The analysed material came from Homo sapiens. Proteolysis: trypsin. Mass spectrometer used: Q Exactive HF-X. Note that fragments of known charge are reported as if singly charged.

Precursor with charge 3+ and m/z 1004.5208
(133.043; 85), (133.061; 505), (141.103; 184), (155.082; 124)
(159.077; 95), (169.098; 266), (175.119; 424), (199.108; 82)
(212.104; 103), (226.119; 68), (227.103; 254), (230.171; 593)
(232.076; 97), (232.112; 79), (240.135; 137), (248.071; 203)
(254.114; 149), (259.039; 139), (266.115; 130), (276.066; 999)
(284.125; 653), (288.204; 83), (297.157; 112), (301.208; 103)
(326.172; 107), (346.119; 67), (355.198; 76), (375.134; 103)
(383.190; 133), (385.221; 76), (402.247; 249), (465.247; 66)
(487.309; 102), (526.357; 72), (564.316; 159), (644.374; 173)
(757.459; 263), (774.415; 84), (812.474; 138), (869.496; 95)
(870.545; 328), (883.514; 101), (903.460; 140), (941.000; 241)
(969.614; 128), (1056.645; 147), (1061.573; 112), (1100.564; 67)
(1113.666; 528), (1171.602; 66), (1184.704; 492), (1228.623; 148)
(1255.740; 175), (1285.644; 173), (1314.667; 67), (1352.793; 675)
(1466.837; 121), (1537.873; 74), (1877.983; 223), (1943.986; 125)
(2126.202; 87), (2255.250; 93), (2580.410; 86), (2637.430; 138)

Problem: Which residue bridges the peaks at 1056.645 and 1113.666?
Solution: Taking the difference yields 57.021, in agreement with glycine (G), residue mass 57.021.

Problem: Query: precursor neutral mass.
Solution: 3010.541 Da, found by subtracting 1.00728 from the m/z and multiplying the difference by 3.

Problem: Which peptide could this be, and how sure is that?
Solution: DC(cam)VGPEVEK(tmt)AC(cam)ANPAAGSVILLENLR, 0.99

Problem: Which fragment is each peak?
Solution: 133.043 imm. C(cam), 141.103 int. PA-CO, 155.082 int. GP, 169.098 int. PA, 175.119 y1, 199.108 int. PE-CO, 212.104 int. NP, 227.103 int. PE, 230.171 cleaved tag, 232.076 int. AC(cam), 240.135 int. PAA, 248.071 a2, 266.115 int. GPE-H2O, 276.066 b2, 284.125 int. GPE, 288.204 y2, 297.157 int. PAAG, 326.172 int. PEV, 346.119 int. C(cam)AN, 375.134 b3, 385.221 y3-NH3, 402.247 y3, 487.309 int. EK(tmt), 644.374 y5, 757.459 y6, 812.474 int. PEVEK(tmt), 870.545 y7, 883.514 int. PEVEK(tmt)A, 969.614 y8, 1056.645 y9, 1113.666 y10, 1184.704 y11, 1255.740 y12, 1314.667 b10, 1352.793 y13, 1466.837 y14, 1537.873 y15, 2126.202 y18, 2255.250 y19, 2580.410 y22, 2637.430 y23